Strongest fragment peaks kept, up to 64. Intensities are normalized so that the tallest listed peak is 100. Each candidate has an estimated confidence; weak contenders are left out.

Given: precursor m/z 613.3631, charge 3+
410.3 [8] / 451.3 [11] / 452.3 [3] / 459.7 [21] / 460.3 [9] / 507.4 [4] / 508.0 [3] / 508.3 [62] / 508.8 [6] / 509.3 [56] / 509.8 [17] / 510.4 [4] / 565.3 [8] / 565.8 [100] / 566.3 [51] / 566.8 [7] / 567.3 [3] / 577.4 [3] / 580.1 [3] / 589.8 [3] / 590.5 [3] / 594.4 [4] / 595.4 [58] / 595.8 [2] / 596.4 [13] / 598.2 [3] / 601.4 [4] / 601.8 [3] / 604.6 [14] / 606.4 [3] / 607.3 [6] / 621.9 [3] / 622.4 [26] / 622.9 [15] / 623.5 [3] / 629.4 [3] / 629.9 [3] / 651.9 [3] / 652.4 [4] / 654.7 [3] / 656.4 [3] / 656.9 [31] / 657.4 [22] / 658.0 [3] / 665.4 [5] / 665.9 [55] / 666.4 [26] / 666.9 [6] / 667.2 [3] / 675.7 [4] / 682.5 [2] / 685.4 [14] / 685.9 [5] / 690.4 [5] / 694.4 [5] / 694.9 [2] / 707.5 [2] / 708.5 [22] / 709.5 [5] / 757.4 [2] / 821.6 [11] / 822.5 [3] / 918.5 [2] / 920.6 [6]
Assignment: [TMTpro]-DFDHVVLLSGK[TMTpro] (prob. 0.99)
Elemental formula: C72[13C]14H138N16[15N]4O23 | Monoisotopic mass: 1837.0595 Da | Mass error: +4.3 ppm | Intensity explained: 56% | Bonds covered: 7 of 10 | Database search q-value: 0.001 | Source protein: ADAM metallopeptidase domain 7 (ADAM7, A0A5K1VF20) | Protein positions: 284-294 | Organism: Macaca mulatta | Measured neutral mass: 1837.067 Da
Fragment ions:
- 451.3: y1
- 508.3: y2
- 595.4: y3
- 708.5: y4
- 821.6: y5
- 920.6: y6
- 410.3: b4++
- 918.5: b5
- 459.7: b5++
- 565.8: b7++
- 622.4: b8++
- 665.9: b9++
- 694.4: b10++
- 577.4: y3-H2O
- 690.4: y4-H2O
- 656.9: b9-H2O++
- 685.4: b10-H2O++
- 452.3: y1 isotope
- 709.5: y4 isotope
- 822.5: y5 isotope

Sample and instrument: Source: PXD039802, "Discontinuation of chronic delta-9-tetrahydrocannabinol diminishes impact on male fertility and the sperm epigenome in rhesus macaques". The origin of the sample is Macaca mulatta. Conditions of this sample: run type: fraction series; material: seminal fluid; mixed conditions: pre-THC, moderate THC, heavy THC and post-discontinuation samples plus pooled reference. Digestion: trypsin. The experiment used Orbitrap Fusion as its mass spectrometer. Fragment masses are of low resolution, good to about 0.5 m/z.